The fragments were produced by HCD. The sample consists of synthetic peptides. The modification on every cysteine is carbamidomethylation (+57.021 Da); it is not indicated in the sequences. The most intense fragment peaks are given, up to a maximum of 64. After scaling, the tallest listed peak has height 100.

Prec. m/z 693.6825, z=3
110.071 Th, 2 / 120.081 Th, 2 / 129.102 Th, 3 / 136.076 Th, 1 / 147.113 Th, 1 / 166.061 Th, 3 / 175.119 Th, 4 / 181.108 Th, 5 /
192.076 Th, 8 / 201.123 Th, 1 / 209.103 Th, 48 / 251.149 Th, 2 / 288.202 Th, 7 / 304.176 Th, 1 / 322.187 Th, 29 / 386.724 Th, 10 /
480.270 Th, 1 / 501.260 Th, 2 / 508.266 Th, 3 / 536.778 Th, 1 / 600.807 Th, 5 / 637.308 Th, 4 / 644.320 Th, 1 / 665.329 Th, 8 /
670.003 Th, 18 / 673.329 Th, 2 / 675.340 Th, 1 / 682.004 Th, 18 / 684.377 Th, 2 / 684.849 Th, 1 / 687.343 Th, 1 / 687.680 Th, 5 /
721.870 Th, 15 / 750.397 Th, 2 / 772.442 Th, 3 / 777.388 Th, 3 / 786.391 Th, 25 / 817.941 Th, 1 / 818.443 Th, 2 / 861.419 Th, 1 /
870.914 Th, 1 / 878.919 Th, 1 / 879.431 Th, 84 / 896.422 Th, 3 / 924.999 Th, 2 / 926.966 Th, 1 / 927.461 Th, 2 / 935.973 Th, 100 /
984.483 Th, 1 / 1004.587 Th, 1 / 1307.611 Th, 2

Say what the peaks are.
175.12 [y1], 288.20 [y2], 772.44 [y6], 386.72 [y6^2], 501.26 [y9^2], 536.78 [y10^2], 600.81 [y11^2], 665.33 [y12^2], 721.87 [y13^2], 786.39 [y14^2], 935.97 [y16^2], 670.00 [y17^3], 209.10 [b2], 322.19 [b3], 508.27 [b4], 637.31 [b5], 750.40 [b6], 879.43 [b7], 896.42 [b16^2], 684.38 [y5-NH3], 927.46 [y8-NH3], 984.48 [y9-NH3], 777.39 [y14-H2O^2], 870.91 [y15-NH3^2], 926.97 [y16-H2O^2], 304.18 [b3-H2O], 861.42 [b7-H2O], 181.11 [a2], 480.27 [a4], 687.68 [parent-H2O^3], 251.15 [int HL], 110.07 [immonium H]

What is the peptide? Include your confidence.
AHLWELEQAGGDARQELR (99%)